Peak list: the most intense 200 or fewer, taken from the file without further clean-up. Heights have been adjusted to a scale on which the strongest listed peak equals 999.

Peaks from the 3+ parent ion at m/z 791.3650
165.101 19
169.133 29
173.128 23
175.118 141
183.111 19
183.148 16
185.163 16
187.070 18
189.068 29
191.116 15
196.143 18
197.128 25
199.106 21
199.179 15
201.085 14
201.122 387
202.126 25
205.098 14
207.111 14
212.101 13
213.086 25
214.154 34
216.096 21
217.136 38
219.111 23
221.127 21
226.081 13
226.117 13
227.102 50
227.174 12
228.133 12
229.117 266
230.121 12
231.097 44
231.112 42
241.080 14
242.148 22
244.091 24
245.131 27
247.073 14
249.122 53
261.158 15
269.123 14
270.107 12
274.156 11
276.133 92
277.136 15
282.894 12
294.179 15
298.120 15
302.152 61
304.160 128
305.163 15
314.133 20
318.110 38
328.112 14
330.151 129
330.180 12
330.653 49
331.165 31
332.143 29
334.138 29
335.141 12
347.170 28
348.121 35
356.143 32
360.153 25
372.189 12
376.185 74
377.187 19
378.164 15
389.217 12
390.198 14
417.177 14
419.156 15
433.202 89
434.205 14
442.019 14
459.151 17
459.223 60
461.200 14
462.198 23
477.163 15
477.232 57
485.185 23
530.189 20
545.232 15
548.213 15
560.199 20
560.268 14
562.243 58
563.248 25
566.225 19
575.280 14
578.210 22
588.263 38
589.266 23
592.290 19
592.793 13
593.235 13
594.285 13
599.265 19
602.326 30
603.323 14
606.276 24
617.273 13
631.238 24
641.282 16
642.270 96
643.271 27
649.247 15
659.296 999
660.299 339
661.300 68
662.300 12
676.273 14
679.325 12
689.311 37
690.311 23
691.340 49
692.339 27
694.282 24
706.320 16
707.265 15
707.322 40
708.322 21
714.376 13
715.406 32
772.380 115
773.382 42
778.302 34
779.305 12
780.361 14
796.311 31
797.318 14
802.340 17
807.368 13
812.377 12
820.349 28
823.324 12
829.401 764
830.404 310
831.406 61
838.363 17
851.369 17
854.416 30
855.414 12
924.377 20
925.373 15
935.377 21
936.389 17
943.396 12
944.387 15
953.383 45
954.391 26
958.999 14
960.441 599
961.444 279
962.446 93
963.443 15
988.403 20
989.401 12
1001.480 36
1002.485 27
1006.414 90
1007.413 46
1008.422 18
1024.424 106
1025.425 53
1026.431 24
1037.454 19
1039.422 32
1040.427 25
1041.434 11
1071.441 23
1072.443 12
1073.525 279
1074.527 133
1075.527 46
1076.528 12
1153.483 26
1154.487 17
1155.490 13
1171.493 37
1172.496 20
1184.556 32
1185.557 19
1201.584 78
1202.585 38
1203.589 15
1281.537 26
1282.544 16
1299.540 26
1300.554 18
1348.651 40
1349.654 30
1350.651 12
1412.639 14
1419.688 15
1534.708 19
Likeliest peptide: DLFTETMDAFQIMGIPEEER
Probability correct: 99%
Also possible: none
Mods: none
Calculated monoisotopic mass: 2371.0712 Da
Share of listed intensity explained: 84%
Backbone bonds with an ion: 18 of 19
Taxon: Sparus aurata
Stretches of unproven order: D1-L2
Labelled peaks: 175.118 (y1), 304.160 (y2), 433.202 (y3), 562.243 (y4), 659.296 (y5), 330.151 (y5²⁺), 772.380 (y6), 829.401 (y7), 960.441 (y8), 1073.525 (y9), 1201.584 (y10), 1348.651 (y11), 1419.688 (y12), 1534.708 (y13), 229.117 (b2), 376.185 (b3), 477.232 (b4), 606.276 (b5), 707.322 (b6), 838.363 (b7), 953.383 (b8), 1024.424 (b9), 1171.493 (b10), 1299.540 (b11), 1412.639 (b12), 641.282 (y5-H2O), 642.270 (y5-NH3), 812.377 (y7-NH3), 1184.556 (y10-NH3), 592.290 (y10-H2O²⁺), 459.223 (b4-H2O), 588.263 (b5-H2O), 689.311 (b6-H2O), 820.349 (b7-H2O), 935.377 (b8-H2O), 1006.414 (b9-H2O), 1153.483 (b10-H2O), 1281.537 (b11-H2O), 201.122 (a2), 679.325 (a6), 187.070 (internal DA), 189.068 (internal MG), 191.116 (internal AF-CO), 199.106 (internal PE-CO), 213.086 (internal TE-H2O), 214.154 (internal QI-CO), 217.136 (internal IM-CO), 219.111 (internal AF), 221.127 (internal FT-CO), 227.102 (internal PE), 231.097 (internal TE), 231.112 (internal FT-H2O), 242.148 (internal QI), 245.131 (internal IM), 247.073 (internal MD), 249.122 (internal FT), 261.158 (internal LF), 276.133 (internal FQ), 302.152 (internal IMG), 314.133 (internal TET-H2O), 318.110 (internal MDA), 332.143 (internal TET), 334.138 (internal DAF), 347.170 (internal AFQ), 348.121 (internal TMD), 356.143 (internal PEE), 360.153 (internal FTE-H2O), 378.164 (internal FTE), 389.217 (internal FQI), 419.156 (internal TMDA), 462.198 (internal DAFQ), 477.163 (internal ETMD), 485.185 (internal PEEE), 202.126 (a2+i), 230.121 (b2+i), 277.136 (internal FQ+i), 305.163 (y2+i), 330.653 (y5²⁺+i), 335.141 (internal DAF+i), 377.187 (b3+i), 434.205 (y3+i), 563.248 (y4+i), 589.266 (b5-H2O+i), 592.793 (y10-H2O²⁺+i), 643.271 (y5-NH3+i), 660.299 (y5+i), 661.300 (y5+2i), 662.300 (y5+3i), 690.311 (b6-H2O+i), 708.322 (b6+i), 773.382 (y6+i), 830.404 (y7+i), 831.406 (y7+2i), 954.391 (b8+i), 961.444 (y8+i), 962.446 (y8+2i), 963.443 (y8+3i), 1007.413 (b9-H2O+i), 1008.422 (b9-H2O+2i), 1025.425 (b9+i), 1026.431 (b9+2i), 1074.527 (y9+i), 1075.527 (y9+2i), 1076.528 (y9+3i), 1154.487 (b10-H2O+i), 1155.490 (b10-H2O+2i), 1172.496 (b10+i), 1185.557 (y10-NH3+i), 1202.585 (y10+i), 1203.589 (y10+2i), 1282.544 (b11-H2O+i), 1300.554 (b11+i), 1349.654 (y11+i), 1350.651 (y11+2i)

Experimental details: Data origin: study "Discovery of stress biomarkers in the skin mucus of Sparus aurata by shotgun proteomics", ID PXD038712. Derived from Sparus aurata. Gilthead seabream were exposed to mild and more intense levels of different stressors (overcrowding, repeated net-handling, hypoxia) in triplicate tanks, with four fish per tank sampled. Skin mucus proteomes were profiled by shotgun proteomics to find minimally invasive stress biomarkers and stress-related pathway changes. Sample details: material: skin mucus; treatment: hypoxia. Digest: trypsin. For these measurements the instrument was Q Exactive.